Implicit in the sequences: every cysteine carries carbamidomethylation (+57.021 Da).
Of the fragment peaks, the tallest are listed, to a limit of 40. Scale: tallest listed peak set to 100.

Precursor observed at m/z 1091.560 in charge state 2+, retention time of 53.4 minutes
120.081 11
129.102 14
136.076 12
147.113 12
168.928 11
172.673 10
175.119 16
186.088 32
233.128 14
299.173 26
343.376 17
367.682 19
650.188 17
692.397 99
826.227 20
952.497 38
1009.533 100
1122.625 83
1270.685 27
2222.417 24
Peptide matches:
  ANLQ[Deamidated]ELDQFLGPYPYATLK, 0.45
  ANLQELDQ[Deamidated]FLGPYPYATLK, 0.30
  ANLQELDQFLGPYPYATLK picked at isotope +1, 0.15
Source protein: Protein AAR2 homolog (AAR2, Q9Y312)
Species: Homo sapiens
Precursor neutral mass: 2181.105 Da
Identified fragments (best match):
- 120.08: imm F
- 129.10: y(1)-18
- 136.08: imm Y
- 147.11: y(1)
- 186.09: b(2)
- 299.17: b(3)
- 692.40: y(6)
- 952.50: y(8)
- 1009.53: y(9)
- 1122.63: y(10)

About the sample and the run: The biological material was derived from Homo sapiens. Proteolytic enzyme: trypsin. Fragmentation was done with HCD.